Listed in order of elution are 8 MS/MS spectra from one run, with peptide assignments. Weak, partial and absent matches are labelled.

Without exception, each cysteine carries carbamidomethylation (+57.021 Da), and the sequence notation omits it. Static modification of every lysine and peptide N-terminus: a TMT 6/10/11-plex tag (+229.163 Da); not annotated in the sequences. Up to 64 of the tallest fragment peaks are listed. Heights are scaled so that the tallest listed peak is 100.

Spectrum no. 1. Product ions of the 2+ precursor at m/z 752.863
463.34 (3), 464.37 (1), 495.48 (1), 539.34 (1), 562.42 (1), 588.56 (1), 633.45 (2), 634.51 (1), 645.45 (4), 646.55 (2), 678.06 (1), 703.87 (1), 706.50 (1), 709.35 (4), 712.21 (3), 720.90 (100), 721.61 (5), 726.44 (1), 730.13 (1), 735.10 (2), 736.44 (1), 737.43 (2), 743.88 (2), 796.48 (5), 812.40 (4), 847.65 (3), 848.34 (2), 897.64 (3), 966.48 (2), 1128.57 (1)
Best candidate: M(ox)GCDQEYK (toss-up)
Assigned peaks: 539.34: y2, 709.35: b4, 796.48: y4

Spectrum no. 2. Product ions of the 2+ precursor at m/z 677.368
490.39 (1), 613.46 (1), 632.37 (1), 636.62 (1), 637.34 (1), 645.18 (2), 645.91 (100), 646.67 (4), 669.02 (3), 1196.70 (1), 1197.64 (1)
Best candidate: M(ox)GMAVENK (toss-up); alternatively MGM(ox)AVENK (long shot)
Assigned peaks (best match): 490.39: y2

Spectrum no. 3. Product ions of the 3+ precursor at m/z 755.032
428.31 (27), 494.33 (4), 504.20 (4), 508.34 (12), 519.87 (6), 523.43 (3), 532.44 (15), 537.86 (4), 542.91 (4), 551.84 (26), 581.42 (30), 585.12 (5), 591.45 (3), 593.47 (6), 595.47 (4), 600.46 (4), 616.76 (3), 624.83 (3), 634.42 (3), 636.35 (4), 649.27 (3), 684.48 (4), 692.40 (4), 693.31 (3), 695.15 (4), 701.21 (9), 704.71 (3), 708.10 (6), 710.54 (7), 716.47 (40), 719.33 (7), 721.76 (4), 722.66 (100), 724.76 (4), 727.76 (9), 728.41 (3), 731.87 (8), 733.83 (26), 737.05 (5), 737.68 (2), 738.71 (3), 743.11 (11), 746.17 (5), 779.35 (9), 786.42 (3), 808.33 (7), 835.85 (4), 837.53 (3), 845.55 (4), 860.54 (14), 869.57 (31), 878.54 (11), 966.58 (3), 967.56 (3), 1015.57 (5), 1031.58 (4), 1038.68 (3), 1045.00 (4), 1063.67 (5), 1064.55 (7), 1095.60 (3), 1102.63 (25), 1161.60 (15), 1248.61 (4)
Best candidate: AM(ox)VSPFHSPPSTPSS(ph)PGVR (very likely); alternatively AM(ox)VSPFHSPPSTPS(ph)SPGVR (long shot)
Elemental formula: C93[13C]4H153N25[15N]O32PS
Protein's organism: Homo sapiens
Assigned peaks (best match): 428.31: y4, 508.34: b7++, 532.44: y11-H3PO4++, 551.84: b8++, 581.42: y11++, 595.47: y5, 624.83: y12++, 634.42: b4, 692.40: b11++, 722.66: parent-H3PO4+++, 733.83: b12-H2O++, 743.11: b12++, 779.35: y7, 860.54: b6-H2O, 869.57: b15-H3PO4++, 878.54: b6, 966.58: y10-H3PO4, 967.56: y9, 1015.57: b7, 1045.00: b18++, 1063.67: y11-H3PO4, 1064.55: y10, 1102.63: b8, 1161.60: y11, 1248.61: y12

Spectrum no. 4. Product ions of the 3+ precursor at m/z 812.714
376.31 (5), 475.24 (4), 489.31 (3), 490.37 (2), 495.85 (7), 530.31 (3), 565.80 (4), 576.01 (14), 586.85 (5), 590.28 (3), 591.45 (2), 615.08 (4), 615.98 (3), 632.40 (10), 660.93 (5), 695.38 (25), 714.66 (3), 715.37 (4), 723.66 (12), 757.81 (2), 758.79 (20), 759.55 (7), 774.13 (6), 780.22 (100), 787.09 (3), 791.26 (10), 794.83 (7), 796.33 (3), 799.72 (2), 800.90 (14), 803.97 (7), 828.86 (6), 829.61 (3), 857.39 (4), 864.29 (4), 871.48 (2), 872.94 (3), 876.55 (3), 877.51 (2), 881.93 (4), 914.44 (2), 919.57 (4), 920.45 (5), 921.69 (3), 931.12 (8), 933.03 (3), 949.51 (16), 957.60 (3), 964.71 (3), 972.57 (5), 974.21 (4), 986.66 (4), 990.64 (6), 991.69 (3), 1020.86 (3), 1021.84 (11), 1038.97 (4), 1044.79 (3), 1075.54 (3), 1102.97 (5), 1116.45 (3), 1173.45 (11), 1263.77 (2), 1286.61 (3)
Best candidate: HGSPTAPICLGS(ph)PEFTDQGR (near certain)
Elemental formula: C98[13C]4H160N28[15N]O36PS
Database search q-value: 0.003
Protein's organism: Homo sapiens
Assigned peaks: 576.01: b9++, 632.40: b10++, 660.93: b11++, 695.38: b12-H3PO4++, 723.66: y12++ or y6, 780.22: parent-H3PO4+++, 828.86: y14++, 857.39: b14++, 881.93: b15-H3PO4++, 931.12: b15++, 949.51: y8, 986.66: y19-H3PO4++, 990.64: b8, 991.69: b8 13C, 1038.97: b17++, 1075.54: y10-H3PO4, 1116.45: y9, 1173.45: y10, 1263.77: b10, 1286.61: y11

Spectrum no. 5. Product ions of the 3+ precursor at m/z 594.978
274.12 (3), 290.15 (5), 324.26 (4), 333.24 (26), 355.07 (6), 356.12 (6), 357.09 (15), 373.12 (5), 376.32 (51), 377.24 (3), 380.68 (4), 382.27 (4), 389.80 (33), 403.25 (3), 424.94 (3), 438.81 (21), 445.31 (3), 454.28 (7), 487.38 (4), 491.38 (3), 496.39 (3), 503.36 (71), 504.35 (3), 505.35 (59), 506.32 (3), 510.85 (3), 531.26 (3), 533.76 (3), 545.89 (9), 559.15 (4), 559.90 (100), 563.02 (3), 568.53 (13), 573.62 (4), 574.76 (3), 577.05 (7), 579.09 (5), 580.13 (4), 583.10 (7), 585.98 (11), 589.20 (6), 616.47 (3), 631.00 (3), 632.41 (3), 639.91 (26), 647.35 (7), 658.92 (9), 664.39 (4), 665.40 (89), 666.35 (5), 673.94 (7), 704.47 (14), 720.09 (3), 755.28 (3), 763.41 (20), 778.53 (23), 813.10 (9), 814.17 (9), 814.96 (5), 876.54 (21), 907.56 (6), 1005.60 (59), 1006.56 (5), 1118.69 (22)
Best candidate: PGM(ox)TMIEICEK (very likely); alternatively PGMTM(ox)IEICEK (long shot)
Elemental formula: C70[13C]8H133N15[15N]2O23S3
Protein's organism: Homo sapiens
Assigned peaks (best match): 333.24: y3++, 376.32: y1, 377.24: y1 13C, 382.27: b5++, 389.80: y4++, 438.81: b6++, 454.28: y5++, 487.38: y2-H2O, 503.36: a3 or b7++, 505.35: y2, 506.32: y2 13C, 510.85: y6++, 531.26: b3, 559.90: b8++, 632.41: b4, 639.91: b9++, 665.40: y3, 666.35: y3 13C, 704.47: b10++, 763.41: b5, 778.53: y4, 876.54: b6, 907.56: y5, 1005.60: b7, 1006.56: b7 13C, 1118.69: b8

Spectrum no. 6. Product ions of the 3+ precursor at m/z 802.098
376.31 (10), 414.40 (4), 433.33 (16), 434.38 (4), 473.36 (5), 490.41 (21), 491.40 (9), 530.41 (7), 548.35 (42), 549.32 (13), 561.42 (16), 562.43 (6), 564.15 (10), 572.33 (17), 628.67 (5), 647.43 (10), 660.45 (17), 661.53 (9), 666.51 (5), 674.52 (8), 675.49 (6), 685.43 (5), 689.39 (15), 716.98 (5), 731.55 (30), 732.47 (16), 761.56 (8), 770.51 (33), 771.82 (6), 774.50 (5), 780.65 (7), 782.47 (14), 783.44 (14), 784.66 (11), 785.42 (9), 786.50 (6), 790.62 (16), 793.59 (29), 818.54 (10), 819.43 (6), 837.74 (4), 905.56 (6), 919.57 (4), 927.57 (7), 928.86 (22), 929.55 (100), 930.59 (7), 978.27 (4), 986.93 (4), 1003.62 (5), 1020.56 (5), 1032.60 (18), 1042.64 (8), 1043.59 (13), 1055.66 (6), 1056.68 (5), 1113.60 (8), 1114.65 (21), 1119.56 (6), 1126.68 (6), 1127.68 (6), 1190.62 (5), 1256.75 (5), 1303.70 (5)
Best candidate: FALVAPVQAEEDSGNVN(deam)GK (near certain)
Elemental formula: C100[13C]8H172N24[15N]2O35
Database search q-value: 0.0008
Protein's organism: Homo sapiens
Assigned peaks: 376.31: y1, 433.33: y2, 434.38: y2 13C, 530.41: y3-H2O, 548.35: y3, 549.32: y3 13C, 561.42: b3, 562.43: b3 13C, 564.15: b9++, 647.43: y4, 660.45: b4, 661.53: b4 13C, 731.55: b5, 732.47: b5 13C, 761.56: y5, 818.54: y6, 819.43: y6 13C, 905.56: y7, 927.57: b7, 928.86: b16++, 1003.62: y8-NH3, 1020.56: y8, 1055.66: b8, 1126.68: b9

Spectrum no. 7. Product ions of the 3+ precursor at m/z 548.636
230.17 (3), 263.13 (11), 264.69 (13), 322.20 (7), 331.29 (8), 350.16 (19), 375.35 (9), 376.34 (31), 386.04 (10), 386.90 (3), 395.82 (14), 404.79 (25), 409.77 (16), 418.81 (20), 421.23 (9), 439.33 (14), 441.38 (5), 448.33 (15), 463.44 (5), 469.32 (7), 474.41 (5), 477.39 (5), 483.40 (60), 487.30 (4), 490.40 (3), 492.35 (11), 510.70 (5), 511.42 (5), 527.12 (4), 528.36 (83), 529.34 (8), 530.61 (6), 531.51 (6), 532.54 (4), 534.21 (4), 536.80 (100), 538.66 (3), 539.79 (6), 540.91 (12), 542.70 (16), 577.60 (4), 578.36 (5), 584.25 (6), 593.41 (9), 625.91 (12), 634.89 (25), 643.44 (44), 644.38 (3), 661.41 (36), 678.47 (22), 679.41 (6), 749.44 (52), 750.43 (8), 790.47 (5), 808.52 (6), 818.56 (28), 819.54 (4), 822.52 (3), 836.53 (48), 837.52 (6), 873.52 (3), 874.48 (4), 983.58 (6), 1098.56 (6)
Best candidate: LMGFASFDS(-h2o)TK (toss-up); alternatively LMGFASFDST(-h2o)K (toss-up); alternatively LMGFASFD(-h2o)STK (long shot)
Protein's organism: Homo sapiens
Assigned peaks (best match): 331.29: y4++, 375.35: b5++, 376.34: y1, 395.82: y5-H2O++, 404.79: y5++, 409.77: b6-H2O++, 418.81: b6++, 439.33: y6-H2O++, 448.33: y6++, 474.41: b2, 477.39: y2, 483.40: b7-H2O++, 492.35: b7++, 528.36: y3-H2O, 540.91: b8-H2O++, 542.70: parent-H2O+++, 625.91: b10-H2O++, 634.89: b10++, 643.44: y4-H2O, 661.41: y4, 678.47: b4, 679.41: b4 13C, 749.44: b5, 750.43: b5 13C, 790.47: y5-H2O, 808.52: y5, 818.56: b6-H2O, 819.54: b6-H2O 13C, 836.53: b6, 837.52: b6 13C, 983.58: b7, 1098.56: b8

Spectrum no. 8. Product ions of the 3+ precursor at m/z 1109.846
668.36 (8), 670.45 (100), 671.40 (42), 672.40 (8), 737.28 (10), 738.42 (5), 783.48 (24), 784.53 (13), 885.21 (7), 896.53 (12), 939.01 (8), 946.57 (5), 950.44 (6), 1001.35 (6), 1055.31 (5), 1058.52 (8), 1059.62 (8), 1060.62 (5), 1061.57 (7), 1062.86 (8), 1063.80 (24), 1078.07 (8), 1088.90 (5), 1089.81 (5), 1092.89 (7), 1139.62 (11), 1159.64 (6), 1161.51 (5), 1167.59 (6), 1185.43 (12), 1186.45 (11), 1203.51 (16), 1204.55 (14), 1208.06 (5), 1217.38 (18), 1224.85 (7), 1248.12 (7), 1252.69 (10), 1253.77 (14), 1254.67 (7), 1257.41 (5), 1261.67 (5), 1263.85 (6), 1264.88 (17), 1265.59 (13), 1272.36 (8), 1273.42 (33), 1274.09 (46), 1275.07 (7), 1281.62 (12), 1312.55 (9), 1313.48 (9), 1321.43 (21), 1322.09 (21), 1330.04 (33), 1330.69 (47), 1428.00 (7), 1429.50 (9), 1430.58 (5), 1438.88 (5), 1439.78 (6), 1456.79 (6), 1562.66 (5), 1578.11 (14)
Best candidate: CYDS(ph)PPSSPEMNNSSINNQLLPVDAIR (toss-up); alternatively CYDSPPSS(ph)PEMNNSSINNQLLPVDAIR (long shot); alternatively CYDSPPS(ph)SPEMNNSSINNQLLPVDAIR (long shot)
Protein's organism: Homo sapiens
Assigned peaks (best match): 668.36: b3, 670.45: y6, 671.40: y6 13C, 737.28: b4-H3PO4, 738.42: b4-H3PO4 13C, 783.48: y7, 784.53: y7 13C, 896.53: y8, 1062.86: y19++, 1167.59: b19-H3PO4++, 1185.43: b8-H2O, 1186.45: b8-H2O 13C, 1203.51: b8, 1204.55: b8 13C, 1252.69: y11, 1273.42: b20++, 1281.62: y24-H3PO4++, 1322.09: y24-NH3++ or y24-H2O++, 1330.04: b21++, 1330.69: y24++, 1429.50: b10, 1430.58: b10 13C

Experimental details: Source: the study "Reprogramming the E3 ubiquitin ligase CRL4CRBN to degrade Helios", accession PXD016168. The biological material was derived from Homo sapiens. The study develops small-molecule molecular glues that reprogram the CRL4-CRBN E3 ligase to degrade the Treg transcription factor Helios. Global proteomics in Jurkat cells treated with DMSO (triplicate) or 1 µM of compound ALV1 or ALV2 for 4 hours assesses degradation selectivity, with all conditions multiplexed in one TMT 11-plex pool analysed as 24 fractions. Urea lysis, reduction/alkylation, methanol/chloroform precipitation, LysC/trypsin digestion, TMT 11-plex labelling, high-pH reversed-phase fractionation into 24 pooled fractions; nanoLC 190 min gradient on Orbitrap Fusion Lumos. Sample conditions: run type: fraction series; strain: Jurkat; material: cells; health: T-cell acute lymphoblastic leukemia cell line; time: 4 hours; tmt channels: vehicle (DMSO) x3, ALV1 1 µM, ALV2 1 µM; fraction: 15. Digestion: trypsin. Instrument and fragmentation method: Orbitrap Fusion Lumos, CID. Expect fragment mass errors of up to 0.5 m/z.